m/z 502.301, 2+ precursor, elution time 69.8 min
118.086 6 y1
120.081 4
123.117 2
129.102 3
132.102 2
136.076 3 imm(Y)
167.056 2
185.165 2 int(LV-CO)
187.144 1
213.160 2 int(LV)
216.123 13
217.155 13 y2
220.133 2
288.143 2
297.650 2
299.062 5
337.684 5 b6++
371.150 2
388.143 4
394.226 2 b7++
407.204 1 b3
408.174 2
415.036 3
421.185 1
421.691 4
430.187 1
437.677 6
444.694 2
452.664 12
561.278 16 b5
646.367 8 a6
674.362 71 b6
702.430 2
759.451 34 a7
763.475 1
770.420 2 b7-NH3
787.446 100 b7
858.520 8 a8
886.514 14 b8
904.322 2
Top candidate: RSYPGLLVV, probability 99%
PTMs: none
Calculated monoisotopic mass: 1002.5862 Da
Matched intensity: 78%
Cleavages seen: 5 of 8
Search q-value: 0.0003
Source protein: Myotubularin-related protein 13 (SBF2, Q86WG5)
Protein's organism: Homo sapiens
Stretches of unproven order: R1-Y3, P4-G5

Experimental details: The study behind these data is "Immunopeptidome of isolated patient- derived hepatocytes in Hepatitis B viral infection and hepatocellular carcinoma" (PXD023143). Taxon: Homo sapiens. Sample conditions: extract: HLA-I bound peptides (immunoprecipitation). Note that the peptides were measured with no protease digestion. MS/MS on Orbitrap Fusion Lumos, fragmentation by HCD.